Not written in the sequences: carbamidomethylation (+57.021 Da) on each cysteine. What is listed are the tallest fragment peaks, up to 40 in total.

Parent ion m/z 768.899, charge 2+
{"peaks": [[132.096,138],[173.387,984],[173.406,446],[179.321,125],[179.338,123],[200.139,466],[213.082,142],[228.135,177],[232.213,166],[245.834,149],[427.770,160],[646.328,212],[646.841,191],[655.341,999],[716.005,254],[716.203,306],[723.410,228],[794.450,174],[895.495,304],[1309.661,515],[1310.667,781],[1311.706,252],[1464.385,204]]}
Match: no peptide assigned
Observed mass: 1535.783 Da

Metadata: Species sampled: Ferrimicrobium acidiphilum DSM 19497. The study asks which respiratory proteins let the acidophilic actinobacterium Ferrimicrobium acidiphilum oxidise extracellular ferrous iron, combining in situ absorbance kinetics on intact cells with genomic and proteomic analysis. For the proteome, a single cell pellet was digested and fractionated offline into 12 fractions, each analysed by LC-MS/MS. The digesting enzyme was trypsin. Acquired on Orbitrap Fusion with HCD.